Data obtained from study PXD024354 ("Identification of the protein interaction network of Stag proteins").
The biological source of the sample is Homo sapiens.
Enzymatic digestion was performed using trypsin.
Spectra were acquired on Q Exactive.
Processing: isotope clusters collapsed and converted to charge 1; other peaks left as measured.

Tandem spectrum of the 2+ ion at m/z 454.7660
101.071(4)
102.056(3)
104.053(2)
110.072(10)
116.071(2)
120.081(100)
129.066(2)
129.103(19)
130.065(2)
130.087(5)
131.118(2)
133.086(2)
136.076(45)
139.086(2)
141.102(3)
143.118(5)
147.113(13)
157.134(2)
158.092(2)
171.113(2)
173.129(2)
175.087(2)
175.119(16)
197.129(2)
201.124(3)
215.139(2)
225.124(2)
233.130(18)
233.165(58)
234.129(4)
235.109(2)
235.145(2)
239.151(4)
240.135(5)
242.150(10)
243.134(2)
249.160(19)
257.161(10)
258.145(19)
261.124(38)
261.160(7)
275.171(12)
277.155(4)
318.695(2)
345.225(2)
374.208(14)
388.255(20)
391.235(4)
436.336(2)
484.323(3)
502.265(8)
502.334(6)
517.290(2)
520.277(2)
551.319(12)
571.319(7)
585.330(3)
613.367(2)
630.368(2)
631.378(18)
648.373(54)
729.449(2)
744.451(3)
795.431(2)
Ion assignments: 147.113 [y1] | 275.171 [y2] | 388.255 [y3] | 551.319 [y4] | 648.373 [y5] | 261.160 [b2] | 129.103 [y1-H2O] | 130.087 [y1-NH3] | 257.161 [y2-H2O] | 258.145 [y2-NH3] | 233.165 [a2] | 233.130 [int(PY-CO)] | 242.150 [int(IQ)] | 249.160 [int(YI-CO)] | 261.124 [int(PY)] | 277.155 [int(YI)] | 374.208 [int(PYI)] | 502.265 [int(PYIQ)] | 101.071 [immonium Q] | 120.081 [immonium F] | 136.076 [immonium Y]
Possible sequences:
1. LFPYIQK | 0.99
Elemental formula: C46H69N9O10
Matched intensity: 77%
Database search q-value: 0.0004
Protein: HEAT repeat-containing protein 1 (HEATR1, Q9H583)
Position in protein: 242-248
Order taken from the database: L1-F2